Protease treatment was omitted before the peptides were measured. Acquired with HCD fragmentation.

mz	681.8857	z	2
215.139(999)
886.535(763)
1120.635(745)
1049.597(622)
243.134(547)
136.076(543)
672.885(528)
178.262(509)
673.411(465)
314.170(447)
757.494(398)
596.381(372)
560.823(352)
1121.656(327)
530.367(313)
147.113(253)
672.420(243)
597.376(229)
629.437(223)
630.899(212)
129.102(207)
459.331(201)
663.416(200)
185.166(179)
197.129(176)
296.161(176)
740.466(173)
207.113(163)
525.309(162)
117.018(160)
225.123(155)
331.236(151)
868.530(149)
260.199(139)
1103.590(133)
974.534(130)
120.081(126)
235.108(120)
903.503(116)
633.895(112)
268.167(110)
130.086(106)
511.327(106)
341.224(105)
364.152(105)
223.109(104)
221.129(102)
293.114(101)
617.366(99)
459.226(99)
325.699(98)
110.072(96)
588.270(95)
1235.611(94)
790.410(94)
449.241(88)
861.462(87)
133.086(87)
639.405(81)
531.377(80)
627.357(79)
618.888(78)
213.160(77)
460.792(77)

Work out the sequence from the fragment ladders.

With a charge of 2+, the precursor at m/z 681.8857 amounts to 1361.757 Da as a neutral molecule.

y series (read from the C-terminus; start 19.018, water plus a proton):
y1 147.113: +128.095 = K
y2 260.199: +113.086 = L/I
y3 331.236: +71.037 = A
y4 459.331: +128.095 = K
y5 530.367: +71.036 = A
y6 629.437: +99.070 = V
y7 757.494: +128.057 = Q
y8 886.535: +129.041 = E
y9 1049.597: +163.062 = Y
y10 1120.635: +71.038 = A
From the last y ion to the intact peptide (MH+): 242.13 = maybe E + L/I, or K + N; order not shown

b series, read from the N-terminus, starting from a proton (1.007):
b2 243.134: +242.127 = maybe E + L/I, or K + N; order not shown
b3 314.170: +71.036 = A
b ion 1103.590: +789.420 = an unread stretch
Difference between MH+ less water and the last b ion: 241.16 = maybe K + L/I; order not shown

The steps fix [242.127 Da]AYEQVAKALK, where a mass stands for residues that they leave open. Each L may be isoleucine.

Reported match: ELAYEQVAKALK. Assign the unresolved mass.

242.127: EL, 242.127 by calculation
The whole peptide comes to 1361.755 Da, against 1361.757 measured.

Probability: 99%
Peak assignments: 215.139 is a2; 886.535 is y8; 1120.635 is y10; 1049.597 is y9; 243.134 is b2; 136.076 is imm. Y; 672.885 is precursor-H2O 2+; 314.170 is b3; 757.494 is y7; 560.823 is y10 2+; 530.367 is y5; 147.113 is y1; 629.437 is y6; 129.102 is y1-H2O; 459.331 is y4; 296.161 is b3-H2O; 740.466 is y7-NH3; 207.113 is int(AY-CO); 525.309 is y9 2+; 225.123 is b2-H2O; 331.236 is y3; 868.530 is y8-H2O; 260.199 is y2; 1103.590 is b10; 235.108 is int(AY); 130.086 is y1-NH3; 364.152 is int(AYE); 293.114 is int(YE); 617.366 is y11 2+; 459.226 is b4-H2O; 588.270 is b5-H2O